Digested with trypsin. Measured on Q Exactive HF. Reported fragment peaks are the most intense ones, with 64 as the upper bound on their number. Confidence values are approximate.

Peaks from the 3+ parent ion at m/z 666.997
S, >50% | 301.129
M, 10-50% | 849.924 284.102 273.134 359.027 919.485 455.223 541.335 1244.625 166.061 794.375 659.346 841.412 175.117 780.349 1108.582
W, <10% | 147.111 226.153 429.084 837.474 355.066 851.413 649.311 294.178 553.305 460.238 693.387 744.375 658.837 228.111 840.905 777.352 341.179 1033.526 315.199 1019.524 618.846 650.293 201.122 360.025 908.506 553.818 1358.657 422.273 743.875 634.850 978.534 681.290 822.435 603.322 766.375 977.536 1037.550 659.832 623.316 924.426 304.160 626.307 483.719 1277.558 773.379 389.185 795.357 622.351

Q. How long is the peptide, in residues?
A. It contains 17 residues.

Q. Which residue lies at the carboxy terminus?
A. Lysine, i.e. K.

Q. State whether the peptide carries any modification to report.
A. Negative.

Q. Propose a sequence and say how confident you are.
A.
1. YHPDKNPNNPEAAEKFK 0.99

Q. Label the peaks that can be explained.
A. y1 147.11 | y2 294.18 | y3 422.27 | y5 622.35 | y6 693.39 | y7 822.44 | y8 919.49 | y8++ 460.24 | y9 1033.53 | y11 1244.63 | y12 1358.66 | y13++ 743.88 | y15++ 849.92 | b2 301.13 | b8++ 483.72 | y15-H2O++ 840.91 | y15-NH3++ 841.41 | b14-H2O++ 780.35 | a2 273.13 | int PDK 341.18 | int PDKN 455.22 | int PEAAEK 626.31

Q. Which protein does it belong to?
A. J domain-containing protein (A0A7M7QFK9), residues 39 to 55 (other genes whose proteins hold it: 2).

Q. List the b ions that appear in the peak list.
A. b2 and b8.